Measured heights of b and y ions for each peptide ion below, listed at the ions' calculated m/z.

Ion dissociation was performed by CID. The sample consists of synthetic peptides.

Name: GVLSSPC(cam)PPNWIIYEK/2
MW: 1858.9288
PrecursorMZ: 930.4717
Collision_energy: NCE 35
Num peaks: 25
357.2133 22 b4
439.2187 195 y3
444.2453 65 b5
552.3028 174 y4
580.3110 65 y9 2+
660.3263 43 y10 2+
665.3868 174 y5
701.3287 109 b7
708.8527 999 y11 2+
752.3687 348 y12 2+
795.8847 109 y13 2+
851.4662 43 y6
852.4267 217 y14 2+
1009.4772 22 b10
1062.5619 43 y8
1159.6146 869 y9
1195.5564 22 b11
1308.6405 109 b12
1319.6453 109 y10
1416.6980 977 y11
1421.7246 174 b13
1503.7301 130 y12
1584.7880 43 b14
1590.7621 65 y13
1713.8304 43 b15

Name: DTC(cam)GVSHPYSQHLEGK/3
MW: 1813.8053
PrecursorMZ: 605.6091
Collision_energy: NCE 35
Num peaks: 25
204.1343 30 y2
217.0819 50 b2
333.1768 20 y3
377.1125 40 b3
434.1340 30 b4
446.2609 10 y4
509.2084 10 b9 2+
529.7669 180 y9 2+
533.2025 30 b5
552.7244 20 b10 2+
583.3198 20 y5
598.2964 60 y10 2+
616.7537 30 b11 2+
641.8124 370 y11 2+
691.3466 120 y12 2+
711.3784 50 y6
719.8573 909 y13 2+
741.8251 30 b13 2+
757.2933 30 b7
798.4105 40 y7
799.8726 999 y14 2+
806.3464 190 b14 2+
834.8572 30 b15 2+
850.3965 30 y15 2+
1058.5265 40 y9

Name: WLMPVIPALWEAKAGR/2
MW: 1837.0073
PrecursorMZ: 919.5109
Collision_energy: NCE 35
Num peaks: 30
300.1707 70 b2
303.1775 20 y3
431.2725 60 y4
501.2800 10 y9 2+
502.3096 30 y5
528.2639 20 b4
549.8063 120 y10 2+
606.3484 90 y11 2+
627.3323 50 b5
631.3522 40 y6
655.8826 10 y12 2+
740.4164 190 b6
769.9292 360 y14 2+
803.9443 40 b14 2+
817.4315 80 y7
826.4713 40 y15 2+
832.4551 40 b15 2+
837.4691 20 b7
908.5063 20 b8
930.5156 20 y8
1001.5527 20 y9
1021.5903 20 b9
1098.6055 999 y10
1211.6896 110 y11
1310.7579 30 y12
1336.7123 10 b11
1407.8107 440 y13
1535.8444 10 b13
1538.8512 50 y14
1663.9028 30 b15

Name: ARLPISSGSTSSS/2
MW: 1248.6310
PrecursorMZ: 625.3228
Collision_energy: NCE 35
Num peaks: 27
193.0819 10 y2
228.1455 80 b2
280.1139 50 y3
341.2296 180 b3
363.2189 30 b7 2+
381.1616 60 y4
391.7296 40 b8 2+
435.2456 30 b9 2+
438.2823 30 b4
468.1936 90 y5
485.7694 80 b10 2+
525.2151 450 y6
529.2855 220 b11 2+
551.3664 999 b5
572.8015 519 b12 2+
589.8042 380 y12 2+
612.2471 140 y7
638.3984 250 b6
699.2792 589 y8
725.4304 180 b7
782.4519 120 b8
812.3632 80 y9
869.4839 230 b9
909.4160 190 y10
970.5316 350 b10
1022.5001 170 y11
1057.5636 270 b11

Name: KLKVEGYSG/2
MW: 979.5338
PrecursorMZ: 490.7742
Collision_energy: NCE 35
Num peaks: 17
163.0713 330 y2
242.1863 140 b2
326.1347 60 y3
370.2813 120 b3
383.1561 60 y4
409.7422 160 b7 2+
426.7267 30 y8 2+
453.2582 330 b8 2+
469.3497 150 b4
512.1987 130 y5
598.3923 360 b5
611.2672 140 y6
655.4138 110 b6
739.3621 450 y7
818.4771 999 b7
852.4462 779 y8
905.5091 10 b8

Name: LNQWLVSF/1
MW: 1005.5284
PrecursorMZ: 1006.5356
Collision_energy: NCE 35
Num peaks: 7
356.1928 60 b3
465.2708 20 y4
542.2722 230 b4
651.3501 50 y5
655.3562 450 b5
754.4246 999 b6
841.4567 529 b7

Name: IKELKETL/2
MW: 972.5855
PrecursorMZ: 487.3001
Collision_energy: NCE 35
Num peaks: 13
233.1496 60 y2
242.1863 230 b2
242.6601 50 b4 2+
362.1922 30 y3
371.2289 180 b3
421.7527 280 b7 2+
430.7580 679 y7 2+
603.3712 220 y5
612.4079 60 b5
732.4138 999 y6
741.4505 50 b6
842.4982 140 b7
860.5088 70 y7

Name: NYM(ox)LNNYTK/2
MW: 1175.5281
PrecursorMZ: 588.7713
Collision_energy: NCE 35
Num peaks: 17
248.1605 150 y2
278.1135 330 b2
320.1585 90 y5 2+
411.2238 190 y3
425.1489 330 b3
450.2182 120 y7 2+
525.2667 310 y4
531.7499 490 y8 2+
538.2330 200 b4
639.3097 539 y5
652.2759 90 b5
752.3937 739 y6
766.3188 60 b6
899.4291 999 y7
929.3822 90 b7
1030.4298 80 b8
1062.4924 10 y8

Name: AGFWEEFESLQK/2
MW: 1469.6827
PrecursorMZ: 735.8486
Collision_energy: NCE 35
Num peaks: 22
275.1714 160 y2
276.1343 120 b3
388.2554 290 y3
440.7242 20 y7 2+
462.2136 260 b4
475.2875 999 y4
505.2455 10 y8 2+
591.2562 310 b5
604.3301 529 y5
671.8193 460 y10 2+
700.3301 70 y11 2+
720.2988 370 b6
751.3985 649 y6
867.3672 320 b7
880.4411 859 y7
996.4098 679 b8
1009.4836 969 y8
1083.4418 260 b9
1195.5630 430 y9
1196.5259 460 b10
1324.5845 450 b11
1342.6313 20 y10

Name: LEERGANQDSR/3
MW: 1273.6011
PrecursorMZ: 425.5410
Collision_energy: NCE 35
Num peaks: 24
175.1190 50 y1
243.1339 200 b2
253.1219 20 y4 2+
262.1510 250 y2
293.1532 30 b5 2+
310.1433 70 y5 2+
328.6718 80 b6 2+
345.6619 120 y6 2+
372.1765 20 b3
374.1726 90 y7 2+
377.1779 210 y3
385.6932 100 b7 2+
449.7225 70 b8 2+
452.2232 60 y8 2+
505.2365 140 y4
507.2360 370 b9 2+
516.7445 999 y9 2+
528.2776 50 b4
550.7520 60 b10 2+
581.2658 569 y10 2+
619.2794 40 y5
656.3362 40 b6
747.3380 30 y7
770.3792 30 b7

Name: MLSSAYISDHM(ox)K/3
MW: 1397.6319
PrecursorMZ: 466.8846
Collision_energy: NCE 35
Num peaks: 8
245.1318 90 b2
455.2104 60 y7 2+
534.2449 30 y9 2+
546.2341 30 y4
577.7610 999 y10 2+
626.7704 20 b11 2+
633.2661 20 y5
634.3030 410 y11 2+